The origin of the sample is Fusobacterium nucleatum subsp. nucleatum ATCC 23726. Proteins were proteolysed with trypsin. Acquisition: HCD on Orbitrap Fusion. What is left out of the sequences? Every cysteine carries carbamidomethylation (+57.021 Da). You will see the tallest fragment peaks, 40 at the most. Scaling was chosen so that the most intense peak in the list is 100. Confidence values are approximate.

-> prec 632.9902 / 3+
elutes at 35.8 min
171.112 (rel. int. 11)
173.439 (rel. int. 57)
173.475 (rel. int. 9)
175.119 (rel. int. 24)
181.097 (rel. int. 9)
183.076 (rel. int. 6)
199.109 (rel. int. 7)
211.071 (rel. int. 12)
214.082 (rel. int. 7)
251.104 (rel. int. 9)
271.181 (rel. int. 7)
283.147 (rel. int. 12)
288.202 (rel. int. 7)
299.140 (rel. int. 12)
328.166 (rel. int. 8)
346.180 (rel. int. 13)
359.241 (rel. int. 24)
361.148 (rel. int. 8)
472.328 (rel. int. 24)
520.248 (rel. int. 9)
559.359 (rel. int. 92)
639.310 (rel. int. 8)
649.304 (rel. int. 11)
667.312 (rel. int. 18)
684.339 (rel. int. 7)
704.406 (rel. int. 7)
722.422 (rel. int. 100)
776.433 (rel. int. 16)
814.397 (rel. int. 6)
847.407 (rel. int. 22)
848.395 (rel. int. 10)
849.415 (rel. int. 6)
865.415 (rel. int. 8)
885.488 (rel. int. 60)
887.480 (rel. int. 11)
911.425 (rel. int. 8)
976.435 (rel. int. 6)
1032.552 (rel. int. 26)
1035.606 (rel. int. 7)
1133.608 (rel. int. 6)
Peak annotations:
m/z 175.12: y1 +R
m/z 288.20: y2 +L
m/z 359.24: y3 +A
m/z 472.33: y4 +L
m/z 559.36: y5 +S
m/z 722.42: y6 +Y
m/z 885.49: y7 +Y
m/z 1032.55: y8 +F
m/z 1133.61: y9 +T
m/z 520.25: b4
m/z 667.31: b5 +F
m/z 865.42: b7 +PT
m/z 271.18: y2-NH3
m/z 704.41: y6-H2O
m/z 649.30: b5-H2O
m/z 847.41: b7-H2O
m/z 848.40: b7-NH3
m/z 171.11: int. PT-CO
m/z 181.10: int. PT-H2O
m/z 199.11: int. PT
m/z 251.10: int. YS
m/z 328.17: int. FPT-H2O
m/z 346.18: int. FPT
Candidate sequences:
1. (+42.01)-AKDYFPTFYYSLALR, favoured, 80%